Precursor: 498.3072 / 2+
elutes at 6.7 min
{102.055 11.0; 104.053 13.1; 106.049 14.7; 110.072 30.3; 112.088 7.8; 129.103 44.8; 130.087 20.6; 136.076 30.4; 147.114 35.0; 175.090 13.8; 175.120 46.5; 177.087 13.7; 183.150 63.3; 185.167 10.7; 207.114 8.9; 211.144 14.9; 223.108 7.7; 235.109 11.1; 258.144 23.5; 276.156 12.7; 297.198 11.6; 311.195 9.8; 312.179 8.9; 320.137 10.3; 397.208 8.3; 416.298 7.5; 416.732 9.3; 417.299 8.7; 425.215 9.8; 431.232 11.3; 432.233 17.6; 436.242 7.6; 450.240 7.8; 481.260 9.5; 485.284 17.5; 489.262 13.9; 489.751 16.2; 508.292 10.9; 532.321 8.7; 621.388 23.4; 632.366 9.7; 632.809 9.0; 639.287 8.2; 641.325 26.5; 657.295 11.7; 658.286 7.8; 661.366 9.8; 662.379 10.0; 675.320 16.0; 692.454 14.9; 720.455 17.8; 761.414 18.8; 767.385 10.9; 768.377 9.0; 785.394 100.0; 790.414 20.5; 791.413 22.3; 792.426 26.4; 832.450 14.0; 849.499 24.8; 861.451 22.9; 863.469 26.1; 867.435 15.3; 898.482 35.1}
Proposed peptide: RLHTIVEK, very likely, 95%
Monoisotopic mass: 994.5924 Da; Error: +7.5 ppm; Matched intensity: 24%; Bonds covered: 4 of 7; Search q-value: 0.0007; Protein match: ATP-dependent protease ATPase subunit HslU (hslU, A0A8S0XZS8); Observed mass: 994.600 Da
What each peak is: 102.055 imm. E; 110.072 imm. H; 112.088 imm. R-NH3; 129.103 y1-H2O; 130.087 y1-NH3; 147.114 y1; 258.144 y2-H2O; 276.156 y2; 311.195 b5++; 416.732 b7-NH3++; 508.292 b4; 621.388 b5; 720.455 b6; 849.499 b7

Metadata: The biological material was derived from Acididesulfobacillus acetoxydans. Sample conditions: strain: DSM 29876; material: cells; medium: anoxic basal medium with glycerol and yeast extract; time: mid-exponential phase; treatment: nitrate as electron acceptor (20 mM nitrate). The sample was digested using trypsin. MS instrument: Orbitrap Exploris 480 | fragmentation: HCD.